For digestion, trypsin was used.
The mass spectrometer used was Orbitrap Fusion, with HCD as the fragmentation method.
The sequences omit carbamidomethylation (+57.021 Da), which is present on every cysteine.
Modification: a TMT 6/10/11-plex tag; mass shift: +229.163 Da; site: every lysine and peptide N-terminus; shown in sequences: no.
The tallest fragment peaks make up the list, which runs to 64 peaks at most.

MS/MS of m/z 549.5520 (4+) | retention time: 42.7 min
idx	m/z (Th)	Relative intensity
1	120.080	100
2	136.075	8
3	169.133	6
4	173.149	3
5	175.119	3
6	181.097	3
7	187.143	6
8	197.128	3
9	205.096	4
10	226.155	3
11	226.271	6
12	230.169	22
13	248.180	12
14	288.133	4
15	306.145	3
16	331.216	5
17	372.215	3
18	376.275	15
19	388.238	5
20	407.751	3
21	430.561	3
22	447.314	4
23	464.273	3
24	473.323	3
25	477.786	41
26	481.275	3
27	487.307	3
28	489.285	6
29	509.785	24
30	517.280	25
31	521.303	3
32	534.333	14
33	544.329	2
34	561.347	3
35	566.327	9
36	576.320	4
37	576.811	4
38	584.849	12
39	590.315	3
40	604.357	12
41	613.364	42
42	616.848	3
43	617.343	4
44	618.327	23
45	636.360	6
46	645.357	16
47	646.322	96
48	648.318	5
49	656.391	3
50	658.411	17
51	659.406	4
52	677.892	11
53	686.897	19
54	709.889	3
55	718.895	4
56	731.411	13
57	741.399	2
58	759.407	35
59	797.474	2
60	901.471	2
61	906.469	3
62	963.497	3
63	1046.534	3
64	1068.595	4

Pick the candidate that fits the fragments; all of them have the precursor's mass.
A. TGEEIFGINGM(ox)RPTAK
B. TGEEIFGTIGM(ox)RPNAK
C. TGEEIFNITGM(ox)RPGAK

B. Counting the matched b and y ions gives 12 for A, 16 for B and 11 for C.

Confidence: near certain, 99%
Peak annotations: F immonium = 120.080, int FG = 205.096, whole tag = 230.169, int FGT-H2O = 288.133, int FGT = 306.145, b1 = 331.216, y1 = 376.275, b2 = 388.238, y2 = 447.314, y7-CH4SO^2 = 477.786, y6^2 = 481.275, a3 = 489.285, y7^2 = 509.785, b3 = 517.280, y3-NH3 = 544.329, y8^2 = 566.327, y9-CH4SO^2 = 584.849, y10-CH4SO^2 = 613.364, y9^2 = 616.848, a4 = 618.327, y10-H2O^2 = 636.360, y10^2 = 645.357, b4 = 646.322, y4 = 658.411, y11-CH4SO^2 = 686.897, y11-H2O^2 = 709.889, y11^2 = 718.895, a5 = 731.411, b5-H2O = 741.399, b5 = 759.407, y5-NH3 = 797.474, b6 = 906.469, b7 = 963.497, b8-H2O = 1046.534